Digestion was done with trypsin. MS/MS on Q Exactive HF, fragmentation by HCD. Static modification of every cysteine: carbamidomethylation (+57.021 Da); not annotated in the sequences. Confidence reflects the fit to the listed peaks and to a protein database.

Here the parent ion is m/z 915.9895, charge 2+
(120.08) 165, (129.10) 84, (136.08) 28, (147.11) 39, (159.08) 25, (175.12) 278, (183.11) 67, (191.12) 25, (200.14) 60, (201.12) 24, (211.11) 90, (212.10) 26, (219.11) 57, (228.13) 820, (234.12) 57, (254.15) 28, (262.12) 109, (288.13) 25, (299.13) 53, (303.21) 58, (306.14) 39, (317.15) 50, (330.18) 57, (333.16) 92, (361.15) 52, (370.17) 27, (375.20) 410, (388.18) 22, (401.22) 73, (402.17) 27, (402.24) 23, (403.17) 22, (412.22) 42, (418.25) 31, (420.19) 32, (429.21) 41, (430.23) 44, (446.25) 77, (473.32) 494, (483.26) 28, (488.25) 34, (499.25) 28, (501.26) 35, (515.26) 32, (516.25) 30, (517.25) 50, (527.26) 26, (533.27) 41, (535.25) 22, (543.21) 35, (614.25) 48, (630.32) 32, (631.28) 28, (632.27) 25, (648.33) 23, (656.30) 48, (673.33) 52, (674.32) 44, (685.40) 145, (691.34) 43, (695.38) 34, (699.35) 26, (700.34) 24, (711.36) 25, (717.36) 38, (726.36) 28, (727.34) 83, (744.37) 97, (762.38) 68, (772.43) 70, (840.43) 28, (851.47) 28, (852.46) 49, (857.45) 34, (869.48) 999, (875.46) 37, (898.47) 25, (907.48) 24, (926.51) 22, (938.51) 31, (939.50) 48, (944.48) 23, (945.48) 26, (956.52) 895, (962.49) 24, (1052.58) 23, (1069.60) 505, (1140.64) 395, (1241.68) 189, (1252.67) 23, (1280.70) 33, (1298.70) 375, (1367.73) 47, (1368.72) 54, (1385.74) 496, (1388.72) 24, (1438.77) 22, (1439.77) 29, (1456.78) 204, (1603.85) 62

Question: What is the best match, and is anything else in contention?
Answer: LNFASGTALSPSPDGLKR (almost certain)

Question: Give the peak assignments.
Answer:
869.48  y8+
956.52  y9+
228.13  b2+
1069.60  y10+
1385.74  y14+
473.32  y4+
375.20  b3+
1140.64  y11+
1298.70  y13+
175.12  y1+
1456.78  y15+
1241.68  y12+
120.08  F immonium
685.40  y6+
262.12  int. NF
744.37  b8-H2O+
333.16  int. NFA
211.11  b2-NH3+
772.43  y7+
762.38  b8+
183.11  int. LS-H2O
1603.85  y16+
200.14  a2+
303.21  y2+
234.12  int. NF-CO
219.11  int. FA
1368.72  y14-NH3+
673.33  b7-H2O+
317.15  int. ASGT
852.46  y8-NH3+
939.50  y9-NH3+
1367.73  y14-H2O+
691.34  b7+
533.27  b5+
429.21  b4-NH3+
306.14  int. FAS
875.46  b9+
857.45  b9-H2O+
1280.70  y13-H2O+
515.26  b5-H2O+
420.19  int. NFAS
938.51  y9-H2O+
516.25  b5-NH3+
1439.77  y15-H2O+ 13C
851.47  y8-H2O+
945.48  b10-H2O+ 13C
288.13  int. FAS-H2O
159.08  int. AS
191.12  int. FA-CO
907.48  precursor-NH3++
962.49  b10+
201.12  int. LS
944.48  b10-H2O+
1052.58  y10-NH3+
1438.77  y15-H2O+

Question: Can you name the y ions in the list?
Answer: y1, y2, y4, y6, y7, y8, y9, y10, y11, y12, y13, y14, y15 and y16.

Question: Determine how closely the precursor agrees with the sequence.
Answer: The computed m/z is 915.9891; the error is therefore +0.5 ppm.

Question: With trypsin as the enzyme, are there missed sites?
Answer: 1, C-terminal to K17.